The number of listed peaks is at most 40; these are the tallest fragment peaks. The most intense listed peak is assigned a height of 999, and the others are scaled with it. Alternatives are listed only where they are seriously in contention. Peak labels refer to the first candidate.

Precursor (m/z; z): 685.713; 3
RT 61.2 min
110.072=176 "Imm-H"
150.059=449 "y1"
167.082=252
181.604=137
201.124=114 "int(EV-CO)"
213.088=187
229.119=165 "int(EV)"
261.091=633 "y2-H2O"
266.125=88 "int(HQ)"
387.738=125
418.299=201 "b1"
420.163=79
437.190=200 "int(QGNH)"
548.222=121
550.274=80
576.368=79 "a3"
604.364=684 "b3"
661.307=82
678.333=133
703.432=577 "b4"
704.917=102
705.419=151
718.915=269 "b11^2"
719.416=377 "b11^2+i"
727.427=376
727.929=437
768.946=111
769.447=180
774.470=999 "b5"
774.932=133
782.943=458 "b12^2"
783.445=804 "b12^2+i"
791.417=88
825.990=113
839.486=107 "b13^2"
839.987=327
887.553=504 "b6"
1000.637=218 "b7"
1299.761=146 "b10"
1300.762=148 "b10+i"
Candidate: (tmtpro)-LGEVALLQGNHQIVEM, 99%
Modified residues: a TMTpro tag on the N-terminus
Chemical formula: C84[13C]7H152N22[15N]2O27S
Matched intensity: 70%
Bond coverage: 11 of 15
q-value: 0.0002
Precursor neutral mass: 2054.117 Da
Specificity: one end was not made by the enzyme

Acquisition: Species of origin: Mus musculus. Experimental condition: multiplex: pooled TMTpro-16plex channels of mixed experimental conditions. The digesting enzyme was trypsin. Measured on Orbitrap Eclipse (HCD).